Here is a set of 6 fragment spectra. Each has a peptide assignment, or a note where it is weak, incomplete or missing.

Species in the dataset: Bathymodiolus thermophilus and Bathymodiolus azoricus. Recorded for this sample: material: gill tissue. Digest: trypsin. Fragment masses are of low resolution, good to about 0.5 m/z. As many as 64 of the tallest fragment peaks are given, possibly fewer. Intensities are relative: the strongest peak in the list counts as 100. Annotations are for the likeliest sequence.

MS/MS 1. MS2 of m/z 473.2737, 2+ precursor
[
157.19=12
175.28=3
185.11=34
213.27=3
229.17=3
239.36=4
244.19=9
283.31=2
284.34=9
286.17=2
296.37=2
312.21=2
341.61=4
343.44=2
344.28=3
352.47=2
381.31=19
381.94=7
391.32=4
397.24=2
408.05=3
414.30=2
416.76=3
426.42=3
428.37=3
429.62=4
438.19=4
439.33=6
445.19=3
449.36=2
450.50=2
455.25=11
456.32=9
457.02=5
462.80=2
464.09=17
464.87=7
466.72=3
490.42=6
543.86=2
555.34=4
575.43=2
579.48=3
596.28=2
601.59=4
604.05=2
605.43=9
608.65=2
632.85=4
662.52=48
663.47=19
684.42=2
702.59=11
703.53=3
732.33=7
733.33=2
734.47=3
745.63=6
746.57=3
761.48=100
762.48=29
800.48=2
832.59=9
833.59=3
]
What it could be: unidentified

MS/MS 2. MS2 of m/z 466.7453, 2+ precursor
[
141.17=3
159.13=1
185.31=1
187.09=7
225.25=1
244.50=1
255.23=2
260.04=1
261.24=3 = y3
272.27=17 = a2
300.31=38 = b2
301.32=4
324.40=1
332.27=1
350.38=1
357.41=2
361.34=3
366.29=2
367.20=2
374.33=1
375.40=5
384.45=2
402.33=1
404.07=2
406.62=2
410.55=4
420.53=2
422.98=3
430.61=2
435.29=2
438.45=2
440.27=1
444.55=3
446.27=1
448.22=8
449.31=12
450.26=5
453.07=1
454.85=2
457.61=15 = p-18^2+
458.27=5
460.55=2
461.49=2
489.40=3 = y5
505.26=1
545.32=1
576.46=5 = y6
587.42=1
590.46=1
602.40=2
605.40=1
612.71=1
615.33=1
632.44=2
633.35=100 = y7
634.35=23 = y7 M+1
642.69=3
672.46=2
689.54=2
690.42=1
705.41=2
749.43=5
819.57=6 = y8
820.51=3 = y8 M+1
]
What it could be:
* LWGSIDGGK: 0.70

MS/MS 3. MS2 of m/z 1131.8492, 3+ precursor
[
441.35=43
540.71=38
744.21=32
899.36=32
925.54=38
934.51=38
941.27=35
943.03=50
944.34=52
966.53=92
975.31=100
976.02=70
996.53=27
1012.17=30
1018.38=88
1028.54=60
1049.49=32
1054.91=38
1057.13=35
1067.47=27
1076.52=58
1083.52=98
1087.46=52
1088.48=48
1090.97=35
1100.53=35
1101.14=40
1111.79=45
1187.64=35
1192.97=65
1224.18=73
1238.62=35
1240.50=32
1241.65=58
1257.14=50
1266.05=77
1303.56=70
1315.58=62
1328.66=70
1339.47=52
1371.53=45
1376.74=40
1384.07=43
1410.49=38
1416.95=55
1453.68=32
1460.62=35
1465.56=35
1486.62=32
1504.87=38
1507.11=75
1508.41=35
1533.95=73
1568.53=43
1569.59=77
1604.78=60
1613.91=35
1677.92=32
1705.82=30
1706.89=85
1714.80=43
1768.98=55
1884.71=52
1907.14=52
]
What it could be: not identified

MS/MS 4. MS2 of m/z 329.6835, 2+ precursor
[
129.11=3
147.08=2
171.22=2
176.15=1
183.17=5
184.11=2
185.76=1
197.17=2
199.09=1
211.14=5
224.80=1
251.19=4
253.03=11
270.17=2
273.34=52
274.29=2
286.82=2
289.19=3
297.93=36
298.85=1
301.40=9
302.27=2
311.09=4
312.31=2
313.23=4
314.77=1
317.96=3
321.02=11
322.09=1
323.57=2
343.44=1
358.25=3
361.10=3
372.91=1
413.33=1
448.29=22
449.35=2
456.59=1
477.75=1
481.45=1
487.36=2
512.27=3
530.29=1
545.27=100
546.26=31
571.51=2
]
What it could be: no reliable match

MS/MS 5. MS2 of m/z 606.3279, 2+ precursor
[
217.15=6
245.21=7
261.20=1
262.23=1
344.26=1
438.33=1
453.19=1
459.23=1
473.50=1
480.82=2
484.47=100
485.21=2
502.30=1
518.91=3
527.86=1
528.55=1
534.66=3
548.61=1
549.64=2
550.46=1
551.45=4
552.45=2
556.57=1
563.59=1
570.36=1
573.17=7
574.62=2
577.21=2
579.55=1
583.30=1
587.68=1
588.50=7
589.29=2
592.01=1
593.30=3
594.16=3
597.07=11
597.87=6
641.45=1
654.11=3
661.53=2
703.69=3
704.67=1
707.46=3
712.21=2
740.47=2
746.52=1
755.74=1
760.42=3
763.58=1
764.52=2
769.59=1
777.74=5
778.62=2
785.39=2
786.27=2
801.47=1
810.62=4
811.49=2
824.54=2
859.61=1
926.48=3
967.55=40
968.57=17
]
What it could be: unassigned

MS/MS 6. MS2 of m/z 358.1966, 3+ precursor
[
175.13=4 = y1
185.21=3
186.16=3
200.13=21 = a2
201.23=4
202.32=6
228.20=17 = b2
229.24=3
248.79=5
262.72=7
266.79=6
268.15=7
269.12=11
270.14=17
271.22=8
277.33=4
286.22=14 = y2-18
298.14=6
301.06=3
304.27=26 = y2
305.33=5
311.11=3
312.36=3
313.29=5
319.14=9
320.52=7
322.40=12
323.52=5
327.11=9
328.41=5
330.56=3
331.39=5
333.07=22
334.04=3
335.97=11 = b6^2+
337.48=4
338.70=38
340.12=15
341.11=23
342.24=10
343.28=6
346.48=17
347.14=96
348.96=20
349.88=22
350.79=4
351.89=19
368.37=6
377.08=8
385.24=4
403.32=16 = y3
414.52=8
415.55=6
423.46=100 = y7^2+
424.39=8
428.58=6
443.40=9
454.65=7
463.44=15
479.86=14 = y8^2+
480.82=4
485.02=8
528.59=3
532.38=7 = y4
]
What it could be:
* NIKGQEVER: 0.85
Error: +0.7 ppm | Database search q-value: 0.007 | Order not shown by the fragments: K3-Q5